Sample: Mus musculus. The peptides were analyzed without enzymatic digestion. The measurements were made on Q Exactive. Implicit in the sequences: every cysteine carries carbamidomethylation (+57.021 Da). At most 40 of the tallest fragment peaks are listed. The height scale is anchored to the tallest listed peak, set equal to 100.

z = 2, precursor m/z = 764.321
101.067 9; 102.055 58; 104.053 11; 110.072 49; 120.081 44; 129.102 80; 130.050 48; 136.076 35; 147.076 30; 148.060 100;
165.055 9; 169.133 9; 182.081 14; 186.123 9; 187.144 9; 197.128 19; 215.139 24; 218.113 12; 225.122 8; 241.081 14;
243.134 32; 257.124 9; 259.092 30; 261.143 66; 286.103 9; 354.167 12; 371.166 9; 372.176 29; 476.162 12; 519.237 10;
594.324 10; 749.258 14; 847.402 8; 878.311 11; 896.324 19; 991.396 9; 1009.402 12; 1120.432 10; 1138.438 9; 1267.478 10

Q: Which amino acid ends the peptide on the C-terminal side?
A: E, that is, glutamate.

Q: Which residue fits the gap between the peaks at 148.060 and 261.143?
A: Taking the difference yields 113.083, in agreement with leucine or isoleucine (L/I), residue mass 113.084.

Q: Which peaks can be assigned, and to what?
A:
m/z 148.060: y(1) +E
m/z 261.143: y(2) +L
m/z 519.237: y(4) +EE
m/z 476.162: b(5)
m/z 749.258: b(8) +SAD
m/z 896.324: b(9) +F
m/z 1009.402: b(10) +L
m/z 1138.438: b(11) +E
m/z 1267.478: b(12) +E
m/z 130.050: y(1)-H2O
m/z 243.134: y(2)-H2O
m/z 372.176: y(3)-H2O
m/z 286.103: b(3)-H2O
m/z 878.311: b(9)-H2O
m/z 991.396: b(10)-H2O
m/z 1120.432: b(11)-H2O
m/z 147.076: a(2)
m/z 241.081: EE-H2O internal
m/z 259.092: EE internal
m/z 102.055: imm. E
m/z 120.081: imm. F

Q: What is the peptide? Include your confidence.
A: {"SSEGDSADFLEELE": "near certain"}

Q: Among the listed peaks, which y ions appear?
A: y1, y2 and y4.

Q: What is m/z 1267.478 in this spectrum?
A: Ion b(12) is the peak at m/z 1267.478: the first 12 residues (SSEGDSADFLEE), charge 1+.

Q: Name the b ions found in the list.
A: b5, b8, b9, b10, b11 and b12.

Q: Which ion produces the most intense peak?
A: m/z 148.060 is assigned as y(1), that is, the last residue (E), charge 1+.